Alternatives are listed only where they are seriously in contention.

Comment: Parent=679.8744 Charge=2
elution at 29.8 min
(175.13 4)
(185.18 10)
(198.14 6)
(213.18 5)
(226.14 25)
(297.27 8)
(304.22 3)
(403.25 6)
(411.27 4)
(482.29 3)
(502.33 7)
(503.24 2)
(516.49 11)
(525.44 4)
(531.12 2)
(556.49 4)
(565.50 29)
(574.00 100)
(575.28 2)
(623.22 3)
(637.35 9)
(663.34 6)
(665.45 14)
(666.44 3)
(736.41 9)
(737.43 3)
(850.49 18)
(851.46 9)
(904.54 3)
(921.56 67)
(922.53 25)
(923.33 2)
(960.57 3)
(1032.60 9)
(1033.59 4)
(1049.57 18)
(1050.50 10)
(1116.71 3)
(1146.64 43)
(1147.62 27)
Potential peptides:
1. IVPQANAYVVER: very high, 99%
Modified residues: none
Chemical formula: C61H99N17O18
Calculated mass: 1357.7354 Da
Bonds covered: 10 of 11
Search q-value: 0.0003
Neutral mass: 1357.734 Da
Order taken from the database: I1-V2
Ion assignments:
mz,ion
175.13,y1
185.18,a2
213.18,b2
304.22,y2
403.25,y3
502.33,y4
503.24,y4 13C
516.49,y9-H2O++
525.44,y9++
574.00,y10++
665.45,y5
736.41,y6
737.43,y6 13C
850.49,y7
851.46,y7 13C
904.54,y8-NH3
921.56,y8
922.53,y8 13C
1032.60,y9-NH3
1033.59,y9-NH3 13C
1049.57,y9
1050.50,y9 13C
1146.64,y10
1147.62,y10 13C

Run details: Sample details: organism: enrichment culture (Acetobacterium wieringae and Comamonas sp.); material: cells; medium: H2/bicarbonate minimal medium; treatment: isoprene; time: 10 days. The peptides come from proteins digested with trypsin. Instrument: Orbitrap Fusion Lumos; fragmentation: HCD. The fragment scans are low resolution (about ±0.5 m/z).